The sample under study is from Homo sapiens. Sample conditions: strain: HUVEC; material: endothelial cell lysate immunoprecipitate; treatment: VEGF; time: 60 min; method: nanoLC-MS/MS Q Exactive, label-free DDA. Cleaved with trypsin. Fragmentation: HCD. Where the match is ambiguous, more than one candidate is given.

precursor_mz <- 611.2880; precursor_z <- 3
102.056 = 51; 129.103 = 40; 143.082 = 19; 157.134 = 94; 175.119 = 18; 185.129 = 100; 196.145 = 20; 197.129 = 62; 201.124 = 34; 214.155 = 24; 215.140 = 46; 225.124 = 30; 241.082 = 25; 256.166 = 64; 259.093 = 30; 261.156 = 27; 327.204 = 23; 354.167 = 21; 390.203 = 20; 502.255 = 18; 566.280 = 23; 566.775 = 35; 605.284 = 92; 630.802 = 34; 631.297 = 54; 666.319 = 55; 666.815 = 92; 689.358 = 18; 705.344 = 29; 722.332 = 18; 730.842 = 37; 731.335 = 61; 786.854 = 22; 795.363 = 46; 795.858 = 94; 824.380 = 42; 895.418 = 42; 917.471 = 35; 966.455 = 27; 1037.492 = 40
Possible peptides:
- QLEEAEEEAQ(+0.98)RANASR: 0.55
- QLEEAEEEAQRAN(+0.98)ASR: 0.30
Fragment assignments (first sequence): 102.056 E immonium; 175.119 y1; 214.155 a2; 225.124 b2-NH3; 354.167 b3-NH3; 502.255 y9^2; 566.775 y10^2; 605.284 p-H2O^3; 631.297 y11^2; 666.815 y12^2; 722.332 y13-H2O^2; 731.335 y13^2; 786.854 y14-H2O^2; 795.858 y14^2